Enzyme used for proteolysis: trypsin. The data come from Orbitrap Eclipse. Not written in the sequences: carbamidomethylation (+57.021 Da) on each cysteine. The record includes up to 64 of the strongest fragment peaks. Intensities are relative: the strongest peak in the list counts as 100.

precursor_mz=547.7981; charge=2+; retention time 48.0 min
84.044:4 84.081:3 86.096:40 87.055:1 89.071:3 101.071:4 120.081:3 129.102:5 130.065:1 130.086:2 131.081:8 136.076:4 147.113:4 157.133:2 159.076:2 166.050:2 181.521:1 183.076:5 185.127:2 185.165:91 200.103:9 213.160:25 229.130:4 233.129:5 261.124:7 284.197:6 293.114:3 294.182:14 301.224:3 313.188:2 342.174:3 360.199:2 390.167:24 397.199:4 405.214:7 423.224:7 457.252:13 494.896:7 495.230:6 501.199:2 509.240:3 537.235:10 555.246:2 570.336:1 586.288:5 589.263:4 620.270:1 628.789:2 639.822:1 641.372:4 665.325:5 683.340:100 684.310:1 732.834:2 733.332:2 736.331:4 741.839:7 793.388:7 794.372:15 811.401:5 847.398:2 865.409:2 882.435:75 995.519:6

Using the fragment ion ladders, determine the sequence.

The precursor at m/z 547.7981, charge 2+, has a neutral mass of 1093.582 Da.

y fragments, read from the C-terminus, starting with one water and one proton (19.018):
y1 147.113: +128.095 = K
y2 294.182: +147.069 = F
y3 423.224: +129.042 = E
y4 586.288: +163.064 = Y
y5 683.340: +97.052 = P
y6 811.401: +128.061 = Q
y7 882.435: +71.034 = A
y8 995.519: +113.084 = L/I
What is left from the last y ion to MH+: 99.07 = V

b ladder from the N-terminus, baseline proton = 1.007:
b2 213.160: +212.153 = perhaps L/I + V (order unknown)
b3 284.197: +71.037 = A

Peptide matched to the spectrum: VIAQPYEFK, computed mass 1093.581 Da. Caveat: nothing in these steps tells L from I.

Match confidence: 0.99
Ion assignments:
ion	m/z
imm E-H2O	84.044
imm K-NH3	84.081
imm L/I	86.096
imm Q	101.071
imm F	120.081
y1-H2O	129.102
y1-NH3	130.086
imm Y	136.076
y1	147.113
int(IA-CO)	157.133
int(IA)	185.127
a2	185.165
int(AQ)	200.103
b2	213.160
int(PY-CO)	233.129
int(PY)	261.124
b3	284.197
int(YE)	293.114
y2	294.182
int(IAQ)	313.188
y5 2+	342.174
int(PYE)	390.167
y6-H2O 2+	397.199
y3-H2O	405.214
y3	423.224
int(PYEF)	537.235
y4	586.288
y5-H2O	665.325
y5	683.340
y6-H2O	793.388
y6-NH3	794.372
y6	811.401
y7-NH3	865.409
y7	882.435
y8	995.519